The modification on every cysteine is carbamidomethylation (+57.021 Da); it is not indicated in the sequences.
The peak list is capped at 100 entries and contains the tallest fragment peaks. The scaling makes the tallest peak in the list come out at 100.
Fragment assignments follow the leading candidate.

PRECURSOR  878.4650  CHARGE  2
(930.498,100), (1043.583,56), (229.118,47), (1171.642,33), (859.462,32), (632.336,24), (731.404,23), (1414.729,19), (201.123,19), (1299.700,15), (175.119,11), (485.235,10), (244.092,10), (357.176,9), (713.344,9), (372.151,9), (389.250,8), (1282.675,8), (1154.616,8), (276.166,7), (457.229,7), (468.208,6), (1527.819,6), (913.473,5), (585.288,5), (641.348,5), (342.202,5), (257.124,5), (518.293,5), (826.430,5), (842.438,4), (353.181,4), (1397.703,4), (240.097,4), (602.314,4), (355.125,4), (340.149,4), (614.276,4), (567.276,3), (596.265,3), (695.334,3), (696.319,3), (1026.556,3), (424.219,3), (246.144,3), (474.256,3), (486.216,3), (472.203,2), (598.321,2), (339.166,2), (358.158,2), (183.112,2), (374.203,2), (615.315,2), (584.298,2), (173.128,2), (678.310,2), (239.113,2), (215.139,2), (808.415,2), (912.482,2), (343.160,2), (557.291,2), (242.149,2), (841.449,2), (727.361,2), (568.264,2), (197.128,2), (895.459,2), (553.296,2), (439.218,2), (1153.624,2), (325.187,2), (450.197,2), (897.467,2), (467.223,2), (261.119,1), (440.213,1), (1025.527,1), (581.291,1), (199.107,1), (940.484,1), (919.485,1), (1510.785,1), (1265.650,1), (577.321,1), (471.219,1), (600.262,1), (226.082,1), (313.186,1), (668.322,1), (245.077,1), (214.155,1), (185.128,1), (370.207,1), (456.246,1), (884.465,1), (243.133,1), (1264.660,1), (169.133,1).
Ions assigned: y(1) +R 175.119 | y(2) +T 276.166 | y(3) +L 389.250 | y(4) +E 518.293 | y(5) +N 632.336 | y(6) +V 731.404 | y(7) +Q 859.462 | y(8) +A 930.498 | y(9) +I 1043.583 | y(10) +Q 1171.642 | y(11) +Q 1299.700 | y(12) +D 1414.729 | y(13) +L 1527.819 | b(2) +VE 229.118 | b(3) +L 342.202 | b(4) +D 457.229 | b(5) +Q 585.288 | b(6) +Q 713.344 | b(7) +I 826.430 | b(8) +A 897.467 | b(9) +Q 1025.527 | y(5)-NH3 615.315 | y(7)-H2O 841.449 | y(7)-NH3 842.438 | y(8)-H2O 912.482 | y(8)-NH3 913.473 | y(9)-NH3 1026.556 | y(10)-H2O 1153.624 | y(10)-NH3 1154.616 | y(10)-H2O(2+) 577.321 | y(11)-NH3 1282.675 | y(11)-H2O(2+) 641.348 | y(12)-NH3 1397.703 | y(13)-NH3 1510.785 | b(4)-H2O 439.218 | b(5)-H2O 567.276 | b(5)-NH3 568.264 | b(6)-H2O 695.334 | b(6)-NH3 696.319 | b(7)-H2O 808.415 | a(2) 201.123 | a(5) 557.291 | IA internal 185.128 | LT-H2O internal 197.128 | QI-CO internal 214.155 | LT internal 215.139 | QI internal 242.149 | EL internal 243.133 | DQ internal 244.092 | QQ internal 257.124 | QIA internal 313.186 | ELD-H2O internal 340.149 | VNE internal 343.160 | LDQ internal 357.176 | ELD internal 358.158 | QQI internal 370.207 | DQQ internal 372.151 | VNEL internal 456.246 | QVNE internal 471.219 | LDQQ internal 485.235 | ELDQ internal 486.216
Best candidate: VELDQQIAQVNELTR (99%)
Modified residues: none; Theoretical neutral mass: 1754.9163 Da; Matched intensity: 87%; Cleavages seen: 13 of 14; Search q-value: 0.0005; Protein match: Non-muscle myosin II heavy chain (Q8SWQ7)

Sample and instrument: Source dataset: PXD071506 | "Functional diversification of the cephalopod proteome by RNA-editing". Organisms in this study: Homo sapiens and Doryteuthis pealeii. Proteins were proteolysed with trypsin. These are HCD spectra acquired on Orbitrap Exploris 480.